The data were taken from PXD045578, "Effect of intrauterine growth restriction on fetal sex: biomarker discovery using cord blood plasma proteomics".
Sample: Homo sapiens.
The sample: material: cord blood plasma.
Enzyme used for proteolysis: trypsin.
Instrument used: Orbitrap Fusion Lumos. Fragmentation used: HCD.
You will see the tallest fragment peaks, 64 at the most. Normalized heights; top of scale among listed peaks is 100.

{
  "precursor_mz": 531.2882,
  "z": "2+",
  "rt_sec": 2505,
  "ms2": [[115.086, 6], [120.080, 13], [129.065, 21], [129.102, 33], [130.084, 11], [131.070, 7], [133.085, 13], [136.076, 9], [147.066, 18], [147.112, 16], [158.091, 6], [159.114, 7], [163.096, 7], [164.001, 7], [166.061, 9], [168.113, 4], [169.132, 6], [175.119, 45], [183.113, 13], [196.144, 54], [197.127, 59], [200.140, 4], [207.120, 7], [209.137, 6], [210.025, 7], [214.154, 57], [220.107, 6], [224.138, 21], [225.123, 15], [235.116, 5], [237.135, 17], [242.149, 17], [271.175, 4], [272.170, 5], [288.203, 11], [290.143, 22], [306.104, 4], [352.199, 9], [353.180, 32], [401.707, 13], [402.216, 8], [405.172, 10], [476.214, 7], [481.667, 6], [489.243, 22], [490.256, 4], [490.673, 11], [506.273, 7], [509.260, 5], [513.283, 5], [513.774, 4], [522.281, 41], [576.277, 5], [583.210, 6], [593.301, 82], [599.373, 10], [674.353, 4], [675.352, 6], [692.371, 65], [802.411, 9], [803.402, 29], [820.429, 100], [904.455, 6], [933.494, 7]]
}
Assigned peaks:
mz,ion
175.119,y(1)
288.203,y(2)
506.273,y(3)
593.301,y(4)
692.371,y(5)
820.429,y(6)
242.149,b(2)
158.091,y(1)-NH3
271.175,y(2)-NH3
489.243,y(3)-NH3
576.277,y(4)-NH3
803.402,y(6)-NH3
224.138,b(2)-H2O
225.123,b(2)-NH3
352.199,b(3)-H2O
353.180,b(3)-NH3
214.154,a(2)
522.281,p-H2O++
Best candidate: QIQVSW[Dioxidation]LR
Certainty: highly likely, 90%
Mods: dioxidation on W6 | Chemical formula: C47H76N14O14 | Monoisotopic mass: 1060.5665 Da | Share of listed intensity explained: 52% | Cleavages seen: 6 of 7 | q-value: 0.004 | From protein: Immunoglobulin heavy constant mu (IGHM, P01871) | Location: 143-150 | Residues whose order the peaks leave open: Q1-I2